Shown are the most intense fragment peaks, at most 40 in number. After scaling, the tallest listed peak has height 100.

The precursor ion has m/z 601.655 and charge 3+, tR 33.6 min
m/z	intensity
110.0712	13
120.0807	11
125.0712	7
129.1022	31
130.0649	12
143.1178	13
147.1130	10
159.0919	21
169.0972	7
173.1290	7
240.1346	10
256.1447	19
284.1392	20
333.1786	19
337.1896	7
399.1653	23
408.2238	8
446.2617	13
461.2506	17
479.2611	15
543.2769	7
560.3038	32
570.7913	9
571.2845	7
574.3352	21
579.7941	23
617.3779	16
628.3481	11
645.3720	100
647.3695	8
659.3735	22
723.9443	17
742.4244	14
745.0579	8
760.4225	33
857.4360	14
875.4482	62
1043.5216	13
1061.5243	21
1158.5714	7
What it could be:
1. KGQFLAPWDTVNIGEK | 99%
Modifications: none | Molecular formula: C83H127N21O24 | Calculated mass: 1801.9363 Da | Matched intensity: 81% | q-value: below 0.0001 | Source protein: 3-deoxy-8-phosphooctulonate synthase (Amuc_0676, B2UPX8) | Protein positions: 135-150 | Protein's organism: Akkermansia muciniphila | Order taken from the database: K1-F4, G14-E15
Assigned peaks: 120.0807: F immonium; 129.1022: y1-18; 147.1130: y1; 159.0919: W immonium; 169.0972: b2-17; 256.1447: int. PW-28; 284.1392: int. PW; 333.1786: y3; 399.1653: int. PWD; 446.2617: y4; 461.2506: b4; 543.2769: y5-17; 560.3038: y5; 570.7913: y10-18^2; 571.2845: y10-17^2; 574.3352: b5; 579.7941: y10^2; 617.3779: a6; 628.3481: b6-17; 645.3720: b6; 659.3735: y6; 742.4244: b7; 760.4225: y7; 857.4360: y8-18; 875.4482: y8; 1061.5243: y9; 1158.5714: y10

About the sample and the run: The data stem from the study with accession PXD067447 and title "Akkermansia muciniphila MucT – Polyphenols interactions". The sample comes from Akkermansia muciniphila ATCC BAA-835. Digest: trypsin. Instrument = Orbitrap Exploris 480; fragmentation = HCD.